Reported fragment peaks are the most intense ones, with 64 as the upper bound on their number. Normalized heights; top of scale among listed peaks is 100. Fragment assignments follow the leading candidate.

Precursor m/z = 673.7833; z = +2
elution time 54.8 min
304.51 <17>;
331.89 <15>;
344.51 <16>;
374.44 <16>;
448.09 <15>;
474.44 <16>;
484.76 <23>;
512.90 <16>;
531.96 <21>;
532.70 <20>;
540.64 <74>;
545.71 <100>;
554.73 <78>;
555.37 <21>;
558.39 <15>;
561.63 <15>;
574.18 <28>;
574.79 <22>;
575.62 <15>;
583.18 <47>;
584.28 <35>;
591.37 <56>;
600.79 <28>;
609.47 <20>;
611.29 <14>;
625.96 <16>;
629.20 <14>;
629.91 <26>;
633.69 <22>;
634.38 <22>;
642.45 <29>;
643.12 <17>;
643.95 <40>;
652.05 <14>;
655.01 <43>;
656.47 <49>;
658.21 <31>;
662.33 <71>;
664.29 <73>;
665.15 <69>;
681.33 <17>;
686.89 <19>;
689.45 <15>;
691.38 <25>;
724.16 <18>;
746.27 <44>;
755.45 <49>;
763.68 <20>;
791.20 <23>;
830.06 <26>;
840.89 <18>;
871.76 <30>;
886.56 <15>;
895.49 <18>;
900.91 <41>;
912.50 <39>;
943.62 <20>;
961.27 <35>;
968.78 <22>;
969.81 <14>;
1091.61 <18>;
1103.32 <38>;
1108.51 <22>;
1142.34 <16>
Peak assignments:
ion	m/z
b(9)++	554.73
b(6)	746.27
b(8)	961.27
y(9)	1103.32
b(9)	1108.51
Ranking:
- SRC(pam)GPC(pam)NTFGY | confident
Calculated monoisotopic mass: 1345.5543 Da
Bond coverage: 4 of 10
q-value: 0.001
Neutral mass: 1345.552 Da

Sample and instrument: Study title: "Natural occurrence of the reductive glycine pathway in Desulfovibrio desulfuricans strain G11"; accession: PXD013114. Sample: Desulfovibrio falkowii. Experimental condition: strain: G11 (DSM 7057); material: cells; medium: heterotrophic (acetate/H2/CO2/sulphate); time: late exponential phase. The protein sample was treated with trypsin for digestion. Instrument: LTQ Orbitrap (fragmentation by CID). The fragment scans are low resolution (about ±0.5 m/z).